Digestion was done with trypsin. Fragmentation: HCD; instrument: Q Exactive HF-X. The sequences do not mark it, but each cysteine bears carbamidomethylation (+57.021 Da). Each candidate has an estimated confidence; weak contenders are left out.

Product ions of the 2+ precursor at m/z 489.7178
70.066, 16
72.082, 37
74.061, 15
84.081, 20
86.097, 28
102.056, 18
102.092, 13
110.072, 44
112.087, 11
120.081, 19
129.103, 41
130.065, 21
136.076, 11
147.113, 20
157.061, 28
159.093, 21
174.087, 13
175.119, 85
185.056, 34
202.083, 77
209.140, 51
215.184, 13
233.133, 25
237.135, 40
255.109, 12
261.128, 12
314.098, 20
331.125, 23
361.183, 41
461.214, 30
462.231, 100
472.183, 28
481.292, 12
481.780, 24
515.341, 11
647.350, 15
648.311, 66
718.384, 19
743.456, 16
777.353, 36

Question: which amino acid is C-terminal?
Arginine, written R.

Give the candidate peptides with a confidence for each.
SNEWTGER - 0.99

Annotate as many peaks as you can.
74.061 imm. T | 102.056 imm. E | 112.087 imm. R-NH3 | 159.093 imm. W | 174.087 a2 | 175.119 y1 | 185.056 b2-NH3 | 202.083 b2 | 314.098 b3-NH3 | 331.125 b3 | 361.183 y3 | 462.231 y4 | 648.311 y5 | 777.353 y6